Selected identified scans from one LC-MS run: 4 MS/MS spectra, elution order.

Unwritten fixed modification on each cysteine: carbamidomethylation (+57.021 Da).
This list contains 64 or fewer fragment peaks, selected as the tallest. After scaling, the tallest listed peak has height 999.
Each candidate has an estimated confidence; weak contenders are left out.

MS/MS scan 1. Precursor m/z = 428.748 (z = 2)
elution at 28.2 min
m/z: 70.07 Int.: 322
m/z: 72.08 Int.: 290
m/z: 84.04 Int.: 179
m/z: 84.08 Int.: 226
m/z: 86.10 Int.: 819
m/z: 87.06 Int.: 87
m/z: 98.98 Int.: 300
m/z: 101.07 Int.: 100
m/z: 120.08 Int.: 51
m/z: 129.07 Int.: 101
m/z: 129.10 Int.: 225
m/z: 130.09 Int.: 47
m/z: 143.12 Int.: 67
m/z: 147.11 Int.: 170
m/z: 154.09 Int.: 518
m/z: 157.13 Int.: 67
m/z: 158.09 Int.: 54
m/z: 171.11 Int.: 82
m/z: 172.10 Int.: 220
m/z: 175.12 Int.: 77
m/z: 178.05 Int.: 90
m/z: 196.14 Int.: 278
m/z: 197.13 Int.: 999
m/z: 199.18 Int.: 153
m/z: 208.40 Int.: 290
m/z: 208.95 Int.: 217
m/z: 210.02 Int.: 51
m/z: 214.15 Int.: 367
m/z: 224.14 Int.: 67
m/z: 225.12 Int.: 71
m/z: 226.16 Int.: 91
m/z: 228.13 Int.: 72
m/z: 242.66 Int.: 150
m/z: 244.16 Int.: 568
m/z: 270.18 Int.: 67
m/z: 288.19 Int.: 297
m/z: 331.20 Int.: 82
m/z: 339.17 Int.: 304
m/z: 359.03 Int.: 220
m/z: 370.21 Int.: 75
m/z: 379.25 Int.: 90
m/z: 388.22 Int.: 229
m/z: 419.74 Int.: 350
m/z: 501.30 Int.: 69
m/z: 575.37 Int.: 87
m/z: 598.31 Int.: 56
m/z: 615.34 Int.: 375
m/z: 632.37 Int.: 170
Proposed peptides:
1. QINLGSPK (prob. 99%)
Elemental formula: C37H65N11O12
Calculated mass: 855.4814 Da
Matched intensity: 51%
Bond coverage: 6 of 7
From protein: DNA polymerase I (polA, A0A9R0P256)
Protein positions: 561-568
Protein's organism: Amycolatopsis mediterranei
Neutral mass: 855.481 Da
Explained peaks:
m/z: 70.07 Int.: 322 imm P
m/z: 72.08 Int.: 290 n/a
m/z: 84.04 Int.: 179 imm Q-NH3
m/z: 84.08 Int.: 226 imm K-NH3
m/z: 86.10 Int.: 819 imm L/I
m/z: 87.06 Int.: 87 imm N
m/z: 98.98 Int.: 300 n/a
m/z: 101.07 Int.: 100 a1
m/z: 120.08 Int.: 51 n/a
m/z: 129.07 Int.: 101 n/a
m/z: 129.10 Int.: 225 y1-H2O
m/z: 130.09 Int.: 47 y1-NH3
m/z: 143.12 Int.: 67 internal-LG-CO
m/z: 147.11 Int.: 170 y1
m/z: 154.09 Int.: 518 n/a
m/z: 157.13 Int.: 67 n/a
m/z: 158.09 Int.: 54 n/a
m/z: 171.11 Int.: 82 internal-LG
m/z: 172.10 Int.: 220 n/a
m/z: 175.12 Int.: 77 n/a
m/z: 178.05 Int.: 90 n/a
m/z: 196.14 Int.: 278 n/a
m/z: 197.13 Int.: 999 n/a
m/z: 199.18 Int.: 153 n/a
m/z: 208.40 Int.: 290 n/a
m/z: 208.95 Int.: 217 n/a
m/z: 210.02 Int.: 51 n/a
m/z: 214.15 Int.: 367 a2
m/z: 224.14 Int.: 67 b2-H2O
m/z: 225.12 Int.: 71 b2-NH3
m/z: 226.16 Int.: 91 y2-H2O
m/z: 228.13 Int.: 72 internal-IN
m/z: 242.66 Int.: 150 n/a
m/z: 244.16 Int.: 568 y2
m/z: 270.18 Int.: 67 n/a
m/z: 288.19 Int.: 297 n/a
m/z: 331.20 Int.: 82 y3
m/z: 339.17 Int.: 304 b3-NH3
m/z: 359.03 Int.: 220 n/a
m/z: 370.21 Int.: 75 y4-H2O
m/z: 379.25 Int.: 90 n/a
m/z: 388.22 Int.: 229 y4
m/z: 419.74 Int.: 350 precursor-H2O++
m/z: 501.30 Int.: 69 y5
m/z: 575.37 Int.: 87 n/a
m/z: 598.31 Int.: 56 y6-NH3
m/z: 615.34 Int.: 375 y6
m/z: 632.37 Int.: 170 n/a

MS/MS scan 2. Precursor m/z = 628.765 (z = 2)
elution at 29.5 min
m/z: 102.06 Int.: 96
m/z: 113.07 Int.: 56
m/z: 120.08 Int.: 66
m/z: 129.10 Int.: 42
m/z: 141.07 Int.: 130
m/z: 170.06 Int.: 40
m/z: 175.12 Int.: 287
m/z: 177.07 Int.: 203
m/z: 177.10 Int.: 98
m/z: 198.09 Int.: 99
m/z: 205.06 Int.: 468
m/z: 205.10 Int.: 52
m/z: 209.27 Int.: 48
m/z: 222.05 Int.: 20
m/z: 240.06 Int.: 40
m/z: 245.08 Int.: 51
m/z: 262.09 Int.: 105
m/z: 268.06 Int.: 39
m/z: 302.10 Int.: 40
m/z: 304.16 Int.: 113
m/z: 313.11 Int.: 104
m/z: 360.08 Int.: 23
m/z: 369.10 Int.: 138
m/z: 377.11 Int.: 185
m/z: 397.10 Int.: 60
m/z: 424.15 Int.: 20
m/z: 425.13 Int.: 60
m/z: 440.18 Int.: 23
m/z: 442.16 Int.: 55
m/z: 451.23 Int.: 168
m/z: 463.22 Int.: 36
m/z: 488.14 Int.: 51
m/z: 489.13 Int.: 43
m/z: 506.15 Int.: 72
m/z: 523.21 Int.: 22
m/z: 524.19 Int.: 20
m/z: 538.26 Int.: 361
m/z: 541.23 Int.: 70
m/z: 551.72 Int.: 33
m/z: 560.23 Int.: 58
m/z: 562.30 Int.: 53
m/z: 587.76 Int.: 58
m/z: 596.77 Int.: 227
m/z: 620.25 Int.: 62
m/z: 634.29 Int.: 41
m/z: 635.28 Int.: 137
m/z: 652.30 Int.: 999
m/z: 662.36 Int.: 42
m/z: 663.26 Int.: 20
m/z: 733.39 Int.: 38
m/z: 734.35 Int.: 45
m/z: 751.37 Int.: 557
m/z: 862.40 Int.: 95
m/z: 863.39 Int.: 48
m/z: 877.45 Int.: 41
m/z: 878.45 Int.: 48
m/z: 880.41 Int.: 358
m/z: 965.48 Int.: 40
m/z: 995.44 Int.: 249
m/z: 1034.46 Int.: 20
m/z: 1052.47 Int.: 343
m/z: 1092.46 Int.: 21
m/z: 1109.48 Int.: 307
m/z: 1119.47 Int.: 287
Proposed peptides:
1. M[+15.9949]GGDEVNSFER (prob. 99%)
Elemental formula: C50H77N15O21S
Calculated mass: 1255.5139 Da
Matched intensity: 79%
Bond coverage: 10 of 10
From protein: 3-amino-5-hydroxybenzoate synthase (rifK, O52552)
Protein positions: 35-45
Protein's organism: Amycolatopsis mediterranei
Neutral mass: 1255.515 Da
Explained peaks:
m/z: 102.06 Int.: 96 imm E
m/z: 113.07 Int.: 56 n/a
m/z: 120.08 Int.: 66 imm F
m/z: 129.10 Int.: 42 n/a
m/z: 141.07 Int.: 130 b2-CH4SO
m/z: 170.06 Int.: 40 n/a
m/z: 175.12 Int.: 287 y1
m/z: 177.07 Int.: 203 a2
m/z: 177.10 Int.: 98 n/a
m/z: 198.09 Int.: 99 b3-CH4SO
m/z: 205.06 Int.: 468 b2
m/z: 205.10 Int.: 52 n/a
m/z: 209.27 Int.: 48 n/a
m/z: 222.05 Int.: 20 n/a
m/z: 240.06 Int.: 40 n/a
m/z: 245.08 Int.: 51 internal-DE
m/z: 262.09 Int.: 105 b3
m/z: 268.06 Int.: 39 n/a
m/z: 302.10 Int.: 40 internal-GDE
m/z: 304.16 Int.: 113 y2
m/z: 313.11 Int.: 104 b4-CH4SO
m/z: 360.08 Int.: 23 n/a
m/z: 369.10 Int.: 138 n/a
m/z: 377.11 Int.: 185 b4
m/z: 397.10 Int.: 60 n/a
m/z: 424.15 Int.: 20 n/a
m/z: 425.13 Int.: 60 n/a
m/z: 440.18 Int.: 23 n/a
m/z: 442.16 Int.: 55 b5-CH4SO
m/z: 451.23 Int.: 168 y3
m/z: 463.22 Int.: 36 n/a
m/z: 488.14 Int.: 51 b5-H2O
m/z: 489.13 Int.: 43 n/a
m/z: 506.15 Int.: 72 b5
m/z: 523.21 Int.: 22 n/a
m/z: 524.19 Int.: 20 n/a
m/z: 538.26 Int.: 361 y4
m/z: 541.23 Int.: 70 b6-CH4SO
m/z: 551.72 Int.: 33 n/a
m/z: 560.23 Int.: 58 n/a
m/z: 562.30 Int.: 53 n/a
m/z: 587.76 Int.: 58 n/a
m/z: 596.77 Int.: 227 precursor-CH4SO++
m/z: 620.25 Int.: 62 precursor-NH3++
m/z: 634.29 Int.: 41 y5-H2O
m/z: 635.28 Int.: 137 y5-NH3
m/z: 652.30 Int.: 999 y5
m/z: 662.36 Int.: 42 n/a
m/z: 663.26 Int.: 20 n/a
m/z: 733.39 Int.: 38 n/a
m/z: 734.35 Int.: 45 y6-NH3
m/z: 751.37 Int.: 557 y6
m/z: 862.40 Int.: 95 y7-H2O
m/z: 863.39 Int.: 48 y7-NH3
m/z: 877.45 Int.: 41 n/a
m/z: 878.45 Int.: 48 n/a
m/z: 880.41 Int.: 358 y7
m/z: 965.48 Int.: 40 n/a
m/z: 995.44 Int.: 249 y8
m/z: 1034.46 Int.: 20 n/a
m/z: 1052.47 Int.: 343 y9
m/z: 1092.46 Int.: 21 y10-NH3
m/z: 1109.48 Int.: 307 y10
m/z: 1119.47 Int.: 287 n/a

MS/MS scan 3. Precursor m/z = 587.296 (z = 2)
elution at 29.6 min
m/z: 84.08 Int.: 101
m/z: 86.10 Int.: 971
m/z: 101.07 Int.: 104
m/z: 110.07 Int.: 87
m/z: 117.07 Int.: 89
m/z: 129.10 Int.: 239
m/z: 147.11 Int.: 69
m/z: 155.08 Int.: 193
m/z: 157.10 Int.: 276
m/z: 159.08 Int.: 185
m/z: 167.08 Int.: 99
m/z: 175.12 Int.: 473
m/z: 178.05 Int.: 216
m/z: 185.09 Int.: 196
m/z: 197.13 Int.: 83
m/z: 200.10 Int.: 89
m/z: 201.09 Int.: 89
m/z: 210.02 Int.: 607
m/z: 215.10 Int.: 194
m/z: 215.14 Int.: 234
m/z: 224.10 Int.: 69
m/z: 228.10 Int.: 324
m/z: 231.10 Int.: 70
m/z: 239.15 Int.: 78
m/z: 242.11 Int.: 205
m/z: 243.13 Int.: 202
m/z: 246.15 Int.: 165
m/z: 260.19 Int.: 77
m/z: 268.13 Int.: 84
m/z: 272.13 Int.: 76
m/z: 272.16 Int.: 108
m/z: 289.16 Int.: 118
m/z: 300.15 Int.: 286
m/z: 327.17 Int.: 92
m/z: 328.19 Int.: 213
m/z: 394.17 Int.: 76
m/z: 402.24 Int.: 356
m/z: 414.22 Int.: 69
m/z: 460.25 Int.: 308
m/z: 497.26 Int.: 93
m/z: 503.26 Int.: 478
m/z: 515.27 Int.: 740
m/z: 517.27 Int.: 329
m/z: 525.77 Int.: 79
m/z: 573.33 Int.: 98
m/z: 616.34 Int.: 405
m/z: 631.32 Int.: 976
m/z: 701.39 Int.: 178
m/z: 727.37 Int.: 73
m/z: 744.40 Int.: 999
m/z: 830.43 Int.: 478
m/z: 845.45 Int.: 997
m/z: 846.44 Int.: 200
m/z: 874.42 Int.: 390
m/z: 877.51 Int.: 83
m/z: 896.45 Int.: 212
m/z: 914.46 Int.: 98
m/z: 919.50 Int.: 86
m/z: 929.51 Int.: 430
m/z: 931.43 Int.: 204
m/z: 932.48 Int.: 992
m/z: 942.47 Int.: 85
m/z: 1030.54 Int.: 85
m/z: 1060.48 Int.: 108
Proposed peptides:
1. SGPSTLNDINR (prob. 99%)
Elemental formula: C47H80N16O19
Calculated mass: 1172.5786 Da
Matched intensity: 52%
Bond coverage: 9 of 10
From protein: O-methyltransferase family protein (RAM_27730, A0A9R0UAS4)
Protein positions: 2-12
Protein's organism: Amycolatopsis mediterranei
Neutral mass: 1172.577 Da
Explained peaks:
m/z: 84.08 Int.: 101 n/a
m/z: 86.10 Int.: 971 imm L/I
m/z: 101.07 Int.: 104 n/a
m/z: 110.07 Int.: 87 n/a
m/z: 117.07 Int.: 89 a2
m/z: 129.10 Int.: 239 n/a
m/z: 147.11 Int.: 69 n/a
m/z: 155.08 Int.: 193 internal-GP
m/z: 157.10 Int.: 276 internal-PS-CO
m/z: 159.08 Int.: 185 n/a
m/z: 167.08 Int.: 99 internal-PS-H2O
m/z: 175.12 Int.: 473 y1
m/z: 178.05 Int.: 216 n/a
m/z: 185.09 Int.: 196 internal-PS
m/z: 197.13 Int.: 83 internal-TL-H2O
m/z: 200.10 Int.: 89 n/a
m/z: 201.09 Int.: 89 n/a
m/z: 210.02 Int.: 607 n/a
m/z: 215.10 Int.: 194 n/a
m/z: 215.14 Int.: 234 internal-TL
m/z: 224.10 Int.: 69 b3-H2O
m/z: 228.10 Int.: 324 n/a
m/z: 231.10 Int.: 70 n/a
m/z: 239.15 Int.: 78 n/a
m/z: 242.11 Int.: 205 b3
m/z: 243.13 Int.: 202 n/a
m/z: 246.15 Int.: 165 n/a
m/z: 260.19 Int.: 77 n/a
m/z: 268.13 Int.: 84 n/a
m/z: 272.13 Int.: 76 n/a
m/z: 272.16 Int.: 108 n/a
m/z: 289.16 Int.: 118 y2
m/z: 300.15 Int.: 286 n/a
m/z: 327.17 Int.: 92 n/a
m/z: 328.19 Int.: 213 n/a
m/z: 394.17 Int.: 76 n/a
m/z: 402.24 Int.: 356 y3
m/z: 414.22 Int.: 69 y7-H2O++
m/z: 460.25 Int.: 308 n/a
m/z: 497.26 Int.: 93 n/a
m/z: 503.26 Int.: 478 n/a
m/z: 515.27 Int.: 740 y9++
m/z: 517.27 Int.: 329 y4
m/z: 525.77 Int.: 79 n/a
m/z: 573.33 Int.: 98 n/a
m/z: 616.34 Int.: 405 n/a
m/z: 631.32 Int.: 976 y5
m/z: 701.39 Int.: 178 n/a
m/z: 727.37 Int.: 73 y6-NH3
m/z: 744.40 Int.: 999 y6
m/z: 830.43 Int.: 478 n/a
m/z: 845.45 Int.: 997 y7
m/z: 846.44 Int.: 200 n/a
m/z: 874.42 Int.: 390 n/a
m/z: 877.51 Int.: 83 n/a
m/z: 896.45 Int.: 212 n/a
m/z: 914.46 Int.: 98 n/a
m/z: 919.50 Int.: 86 n/a
m/z: 929.51 Int.: 430 n/a
m/z: 931.43 Int.: 204 n/a
m/z: 932.48 Int.: 992 y8
m/z: 942.47 Int.: 85 n/a
m/z: 1030.54 Int.: 85 n/a
m/z: 1060.48 Int.: 108 n/a

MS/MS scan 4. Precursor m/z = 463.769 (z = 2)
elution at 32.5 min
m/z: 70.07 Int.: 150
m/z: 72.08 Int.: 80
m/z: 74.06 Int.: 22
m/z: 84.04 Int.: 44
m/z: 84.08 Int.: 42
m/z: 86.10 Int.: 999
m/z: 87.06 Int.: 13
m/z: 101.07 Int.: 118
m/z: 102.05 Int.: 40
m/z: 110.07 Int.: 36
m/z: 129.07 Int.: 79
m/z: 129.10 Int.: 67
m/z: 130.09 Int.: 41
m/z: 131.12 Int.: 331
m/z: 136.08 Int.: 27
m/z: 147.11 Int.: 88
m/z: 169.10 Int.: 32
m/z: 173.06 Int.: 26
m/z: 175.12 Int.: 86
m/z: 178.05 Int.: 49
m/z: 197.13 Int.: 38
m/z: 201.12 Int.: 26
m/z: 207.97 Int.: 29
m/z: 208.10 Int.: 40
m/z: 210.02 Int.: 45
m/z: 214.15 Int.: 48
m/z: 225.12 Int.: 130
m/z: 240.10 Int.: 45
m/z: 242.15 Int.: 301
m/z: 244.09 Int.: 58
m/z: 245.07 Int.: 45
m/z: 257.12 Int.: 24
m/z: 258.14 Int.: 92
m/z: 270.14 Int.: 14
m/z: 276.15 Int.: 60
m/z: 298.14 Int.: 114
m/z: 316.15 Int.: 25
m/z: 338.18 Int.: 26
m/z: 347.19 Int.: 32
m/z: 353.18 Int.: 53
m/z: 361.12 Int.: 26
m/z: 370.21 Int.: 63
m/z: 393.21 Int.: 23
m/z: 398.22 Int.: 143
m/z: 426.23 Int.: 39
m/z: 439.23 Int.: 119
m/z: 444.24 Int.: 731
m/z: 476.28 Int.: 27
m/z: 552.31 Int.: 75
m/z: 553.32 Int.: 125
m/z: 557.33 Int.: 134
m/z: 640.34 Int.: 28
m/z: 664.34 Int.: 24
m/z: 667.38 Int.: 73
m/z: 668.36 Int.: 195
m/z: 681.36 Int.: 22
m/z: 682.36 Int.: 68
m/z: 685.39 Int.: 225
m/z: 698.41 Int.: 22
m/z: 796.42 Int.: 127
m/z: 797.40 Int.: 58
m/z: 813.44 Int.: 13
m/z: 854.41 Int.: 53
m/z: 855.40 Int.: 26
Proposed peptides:
1. LQQLPAEK (prob. 99%)
Elemental formula: C41H71N11O13
Calculated mass: 925.5233 Da
Matched intensity: 70%
Bond coverage: 7 of 7
From protein: XRE family transcriptional regulator (RAM_13950, A0A9R0U857)
Protein positions: 91-98
Protein's organism: Amycolatopsis mediterranei
Neutral mass: 925.523 Da
Explained peaks:
m/z: 70.07 Int.: 150 imm P
m/z: 72.08 Int.: 80 n/a
m/z: 74.06 Int.: 22 n/a
m/z: 84.04 Int.: 44 imm E-H2O
m/z: 84.08 Int.: 42 imm K-NH3
m/z: 86.10 Int.: 999 imm L/I
m/z: 87.06 Int.: 13 n/a
m/z: 101.07 Int.: 118 imm Q
m/z: 102.05 Int.: 40 imm E
m/z: 110.07 Int.: 36 n/a
m/z: 129.07 Int.: 79 n/a
m/z: 129.10 Int.: 67 y1-H2O
m/z: 130.09 Int.: 41 y1-NH3
m/z: 131.12 Int.: 331 n/a
m/z: 136.08 Int.: 27 n/a
m/z: 147.11 Int.: 88 y1
m/z: 169.10 Int.: 32 internal-PA
m/z: 173.06 Int.: 26 n/a
m/z: 175.12 Int.: 86 n/a
m/z: 178.05 Int.: 49 n/a
m/z: 197.13 Int.: 38 n/a
m/z: 201.12 Int.: 26 n/a
m/z: 207.97 Int.: 29 n/a
m/z: 208.10 Int.: 40 n/a
m/z: 210.02 Int.: 45 n/a
m/z: 214.15 Int.: 48 a2
m/z: 225.12 Int.: 130 b2-NH3
m/z: 240.10 Int.: 45 n/a
m/z: 242.15 Int.: 301 b2
m/z: 244.09 Int.: 58 n/a
m/z: 245.07 Int.: 45 n/a
m/z: 257.12 Int.: 24 internal-QQ
m/z: 258.14 Int.: 92 y2-H2O
m/z: 270.14 Int.: 14 n/a
m/z: 276.15 Int.: 60 y2
m/z: 298.14 Int.: 114 internal-PAE
m/z: 316.15 Int.: 25 n/a
m/z: 338.18 Int.: 26 n/a
m/z: 347.19 Int.: 32 y3
m/z: 353.18 Int.: 53 b3-NH3
m/z: 361.12 Int.: 26 n/a
m/z: 370.21 Int.: 63 b3
m/z: 393.21 Int.: 23 n/a
m/z: 398.22 Int.: 143 y7-H2O++
m/z: 426.23 Int.: 39 y4-H2O
m/z: 439.23 Int.: 119 n/a
m/z: 444.24 Int.: 731 y4
m/z: 476.28 Int.: 27 n/a
m/z: 552.31 Int.: 75 n/a
m/z: 553.32 Int.: 125 n/a
m/z: 557.33 Int.: 134 y5
m/z: 640.34 Int.: 28 n/a
m/z: 664.34 Int.: 24 n/a
m/z: 667.38 Int.: 73 y6-H2O
m/z: 668.36 Int.: 195 y6-NH3
m/z: 681.36 Int.: 22 n/a
m/z: 682.36 Int.: 68 n/a
m/z: 685.39 Int.: 225 y6
m/z: 698.41 Int.: 22 n/a
m/z: 796.42 Int.: 127 y7-NH3
m/z: 797.40 Int.: 58 n/a
m/z: 813.44 Int.: 13 y7
m/z: 854.41 Int.: 53 n/a
m/z: 855.40 Int.: 26 n/a

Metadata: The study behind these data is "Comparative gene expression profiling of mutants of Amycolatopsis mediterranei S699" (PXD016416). Taxon: Amycolatopsis mediterranei S699. The sample: material: cells. Digestion of the proteins employed trypsin. Run on Q Exactive.